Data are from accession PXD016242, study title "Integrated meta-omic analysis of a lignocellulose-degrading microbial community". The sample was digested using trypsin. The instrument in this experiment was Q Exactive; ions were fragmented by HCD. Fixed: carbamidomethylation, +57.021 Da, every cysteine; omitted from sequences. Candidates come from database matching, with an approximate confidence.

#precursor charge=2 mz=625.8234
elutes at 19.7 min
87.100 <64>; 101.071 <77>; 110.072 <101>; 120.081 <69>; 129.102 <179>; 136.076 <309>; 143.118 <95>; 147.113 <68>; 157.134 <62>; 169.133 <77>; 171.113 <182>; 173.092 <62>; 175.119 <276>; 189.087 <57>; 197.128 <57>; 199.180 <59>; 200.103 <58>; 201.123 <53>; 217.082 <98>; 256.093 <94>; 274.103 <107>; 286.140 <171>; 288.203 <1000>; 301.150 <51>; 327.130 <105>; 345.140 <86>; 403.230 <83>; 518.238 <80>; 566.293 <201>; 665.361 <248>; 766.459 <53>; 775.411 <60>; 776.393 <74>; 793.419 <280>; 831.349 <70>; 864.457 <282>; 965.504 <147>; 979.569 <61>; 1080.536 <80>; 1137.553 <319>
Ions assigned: 101.07 immonium Q, 136.08 immonium Y, 143.12 a2, 171.11 b2, 173.09 internal-TA, 175.12 y1, 189.09 internal-DT-CO, 200.10 internal-AQ, 217.08 internal-DT, 256.09 internal-GDT-H2O, 274.10 internal-GDT, 286.14 b3, 288.20 y2, 301.15 internal-TAQ, 345.14 internal-GDTA, 403.23 y3, 566.29 y4, 665.36 y5, 775.41 y6-H2O, 776.39 y6-NH3, 793.42 y6, 864.46 y7, 965.50 y8, 1080.54 y9, 1137.55 y10
Candidates: {"IGDTAQVYDIR": "99%"}
Modified residues: none; Molecular formula: C54H87N15O19; Calculated mass: 1249.6303 Da; Backbone bonds with an ion: 10 of 10; Precursor neutral mass: 1249.632 Da; Order not shown by the fragments: none